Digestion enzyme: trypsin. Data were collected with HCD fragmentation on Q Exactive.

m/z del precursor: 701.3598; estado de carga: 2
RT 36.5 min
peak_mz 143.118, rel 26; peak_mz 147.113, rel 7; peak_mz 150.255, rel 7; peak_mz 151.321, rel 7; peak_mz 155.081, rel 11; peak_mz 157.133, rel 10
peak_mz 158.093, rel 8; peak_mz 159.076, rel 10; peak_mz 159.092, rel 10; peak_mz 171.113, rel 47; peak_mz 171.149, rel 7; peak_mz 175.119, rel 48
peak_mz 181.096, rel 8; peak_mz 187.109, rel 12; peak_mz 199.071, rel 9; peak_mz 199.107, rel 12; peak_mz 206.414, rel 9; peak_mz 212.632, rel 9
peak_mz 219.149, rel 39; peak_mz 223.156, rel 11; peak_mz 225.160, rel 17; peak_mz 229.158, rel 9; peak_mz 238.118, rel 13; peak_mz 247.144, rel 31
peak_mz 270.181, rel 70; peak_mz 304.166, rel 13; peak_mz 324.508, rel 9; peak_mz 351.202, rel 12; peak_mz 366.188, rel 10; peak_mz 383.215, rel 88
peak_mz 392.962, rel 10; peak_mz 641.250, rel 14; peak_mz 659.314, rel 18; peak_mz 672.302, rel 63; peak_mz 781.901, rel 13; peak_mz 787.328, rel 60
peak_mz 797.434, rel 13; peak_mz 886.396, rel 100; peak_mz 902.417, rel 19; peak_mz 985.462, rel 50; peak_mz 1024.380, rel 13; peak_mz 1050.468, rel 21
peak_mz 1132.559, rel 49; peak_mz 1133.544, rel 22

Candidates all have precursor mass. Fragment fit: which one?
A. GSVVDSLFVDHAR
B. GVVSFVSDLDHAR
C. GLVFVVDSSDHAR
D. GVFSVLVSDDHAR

Option C: GLVFVVDSSDHAR. Matches among the b and y ions: 2 for A, 2 for B, 8 for C and 3 for D.

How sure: near certain
Assignments:
a2 143.118
y1-NH3 158.093
b2 171.113
y1 175.119
internal VF-CO 219.149
internal VF 247.144
b3 270.181
y3-NH3 366.188
y3 383.215
y6 672.302
y7 787.328
y8 886.396
y9 985.462